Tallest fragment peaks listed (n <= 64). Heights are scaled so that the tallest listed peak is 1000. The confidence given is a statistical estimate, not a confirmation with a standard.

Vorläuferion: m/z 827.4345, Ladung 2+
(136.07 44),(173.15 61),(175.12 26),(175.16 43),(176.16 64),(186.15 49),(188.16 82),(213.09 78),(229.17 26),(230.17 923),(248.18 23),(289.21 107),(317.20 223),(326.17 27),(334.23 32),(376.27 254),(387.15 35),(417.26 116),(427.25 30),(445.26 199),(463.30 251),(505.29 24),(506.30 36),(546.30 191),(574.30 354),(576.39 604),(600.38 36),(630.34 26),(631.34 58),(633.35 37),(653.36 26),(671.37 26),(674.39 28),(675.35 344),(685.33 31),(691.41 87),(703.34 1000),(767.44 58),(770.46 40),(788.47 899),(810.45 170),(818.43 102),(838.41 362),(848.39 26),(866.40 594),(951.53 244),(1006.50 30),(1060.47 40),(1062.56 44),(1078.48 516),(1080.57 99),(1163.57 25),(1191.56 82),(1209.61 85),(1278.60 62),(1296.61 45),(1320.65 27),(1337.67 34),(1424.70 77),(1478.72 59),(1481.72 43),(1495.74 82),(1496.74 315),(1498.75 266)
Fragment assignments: 376.27 [y_1], 463.30 [y_2], 576.39 [y_3], 691.41 [y_4], 788.47 [y_5], 951.53 [y_6], 1080.57 [y_7], 1209.61 [y_8], 1337.67 [y_9], 317.20 [b_1], 445.26 [b_2], 574.30 [b_3], 703.34 [b_4], 866.40 [b_5], 1078.48 [b_7], 1191.56 [b_8], 1278.60 [b_9], 674.39 [y_4-NH3], 770.46 [y_5-H2O], 1062.56 [y_7-H2O], 1320.65 [y_9-NH3], 427.25 [b_2-H2O], 685.33 [b_4-H2O], 848.39 [b_5-H2O], 1060.47 [b_7-H2O], 289.21 [a_1], 417.26 [a_2], 546.30 [a_3], 675.35 [a_4], 838.41 [a_5], 1163.57 [a_8], 818.43 [precursor-H2O++], 213.09 [internal PD], 326.17 [internal PDL], 387.15 [internal QEE], 136.07 [Imm-Y], 230.17 [whole tag]
Top hit: (+229.16)-SQEEYPDLSK(+229.16)
Confidence in the match: high
Modifications: a TMT 6/10/11-plex tag on the N-terminus and a TMT 6/10/11-plex tag on K10
Chemical formula: C67[13C]8H118N14[15N]2O25
Intensity explained: 82%
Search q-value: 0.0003
Residues whose order the peaks leave open: none

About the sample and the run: Cleavage enzyme: trypsin. These are HCD spectra.